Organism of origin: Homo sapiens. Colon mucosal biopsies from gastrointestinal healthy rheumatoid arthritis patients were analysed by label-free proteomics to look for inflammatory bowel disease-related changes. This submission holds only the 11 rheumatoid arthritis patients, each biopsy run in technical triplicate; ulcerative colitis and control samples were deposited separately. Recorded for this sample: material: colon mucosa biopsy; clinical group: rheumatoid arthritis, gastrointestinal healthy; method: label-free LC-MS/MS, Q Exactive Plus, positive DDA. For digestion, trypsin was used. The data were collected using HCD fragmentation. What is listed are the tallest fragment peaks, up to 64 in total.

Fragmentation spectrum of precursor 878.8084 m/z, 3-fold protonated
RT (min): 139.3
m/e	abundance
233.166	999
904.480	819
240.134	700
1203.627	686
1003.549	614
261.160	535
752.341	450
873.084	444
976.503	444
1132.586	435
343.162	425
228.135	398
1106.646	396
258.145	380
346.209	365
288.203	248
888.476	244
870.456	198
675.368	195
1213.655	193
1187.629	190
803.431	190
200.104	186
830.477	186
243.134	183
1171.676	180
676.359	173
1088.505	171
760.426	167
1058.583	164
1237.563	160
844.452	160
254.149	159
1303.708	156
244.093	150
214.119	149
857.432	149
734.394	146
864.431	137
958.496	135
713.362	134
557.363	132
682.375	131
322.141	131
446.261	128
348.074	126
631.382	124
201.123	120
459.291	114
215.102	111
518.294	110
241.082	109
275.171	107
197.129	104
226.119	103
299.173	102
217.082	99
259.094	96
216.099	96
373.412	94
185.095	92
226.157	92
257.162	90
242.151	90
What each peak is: y2 at 275.171; y3 at 346.209; y4 at 459.291; y6 at 675.368; y7 at 803.431; y8 at 904.480; y9 at 1003.549; y10 at 1132.586; y11 at 1203.627; b2 at 261.160; b4 at 518.294; b5 at 631.382; b6 at 760.426; b8 at 976.503; y2-H2O at 257.162; y2-NH3 at 258.145; b8-H2O at 958.496; a2 at 233.166; internal-AQ at 200.104; internal-VT at 201.123; internal-NV at 214.119; internal-QS at 216.099; internal-ES at 217.082; internal-LN at 228.135; internal-LE at 243.134
Best candidate: LFEKLESEKLNVAEVTQSEIAQK picked at isotope +1 (prob. 85%); else LFEKLESEKLN[+0.9840]VAEVTQSEIAQK (prob. 5%)
Deamidation and a 13C precursor both add about 1 Da.
Modifications: none
Molecular formula: C116H193N29O40
Explained intensity: 51%
Backbone bonds with an ion: 14 of 22
Measured neutral mass: 2633.403 Da (M+1 peak)
Residues whose order the peaks leave open: L1-F2, E3-K4, S7-E8, K9-V12, S18-E19, Q22-K23